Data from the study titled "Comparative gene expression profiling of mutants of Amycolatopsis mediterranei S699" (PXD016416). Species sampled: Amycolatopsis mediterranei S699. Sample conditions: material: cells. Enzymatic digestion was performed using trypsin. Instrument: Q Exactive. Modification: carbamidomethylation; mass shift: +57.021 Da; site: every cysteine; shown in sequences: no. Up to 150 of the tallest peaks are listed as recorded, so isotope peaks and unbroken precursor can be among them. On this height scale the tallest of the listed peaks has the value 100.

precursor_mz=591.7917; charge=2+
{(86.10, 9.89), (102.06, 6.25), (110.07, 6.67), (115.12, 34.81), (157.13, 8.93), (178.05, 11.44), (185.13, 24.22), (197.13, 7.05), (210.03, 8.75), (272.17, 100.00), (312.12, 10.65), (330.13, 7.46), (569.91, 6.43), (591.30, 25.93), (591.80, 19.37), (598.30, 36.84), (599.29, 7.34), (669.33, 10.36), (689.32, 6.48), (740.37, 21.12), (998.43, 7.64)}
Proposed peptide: LAEEAAPNDPR
Estimated confidence: 99%
Modifications: none
Elemental formula: C49H79N15O19
Precursor error: +1.0 ppm
Backbone bonds with an ion: 5 of 10
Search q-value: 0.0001
Protein match: Alpha-1,2-mannosidase (RAM_23660, A0A9R0NYW6)
Taxon: Amycolatopsis mediterranei
Order not shown by the fragments: L1-A2, P7-D9, P10-R11
Matched peaks: 272.17: y2, 598.30: y5, 669.33: y6, 740.37: y7, 185.13: b2, 157.13: a2, 312.12: internal AEE-H2O, 330.13: internal AEE, 86.10: immonium L/I, 102.06: immonium E